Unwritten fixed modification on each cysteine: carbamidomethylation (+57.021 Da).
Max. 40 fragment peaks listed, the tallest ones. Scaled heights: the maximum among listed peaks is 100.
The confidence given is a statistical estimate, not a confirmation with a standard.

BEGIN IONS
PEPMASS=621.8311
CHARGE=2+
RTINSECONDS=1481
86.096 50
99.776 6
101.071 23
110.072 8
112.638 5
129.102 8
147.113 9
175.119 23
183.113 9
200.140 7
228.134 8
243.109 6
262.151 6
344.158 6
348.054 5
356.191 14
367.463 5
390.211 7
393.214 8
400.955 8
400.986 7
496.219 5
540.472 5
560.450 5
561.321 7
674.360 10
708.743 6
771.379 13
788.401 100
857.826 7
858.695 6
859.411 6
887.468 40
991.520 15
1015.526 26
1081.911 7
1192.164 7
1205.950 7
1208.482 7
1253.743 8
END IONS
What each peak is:
175.119	y1
262.151	y2
390.211	y3
674.360	y6
788.401	y7
887.468	y8
1015.526	y9
228.134	b2
356.191	b3
771.379	y7-NH3
200.140	a2
243.109	internal-NQ
86.096	immonium L/I
101.071	immonium Q
Sequence: LNQVNNGLQSR
Confidence in the match: 0.99
Could also be: n/a
Modifications: none
Chemical formula: C50H87N19O18
Monoisotopic mass: 1241.6476 Da
Bonds covered: 7 of 10
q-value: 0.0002

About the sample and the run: Organism(s): Schistosoma mansoni. Proteins were cut into peptides with trypsin.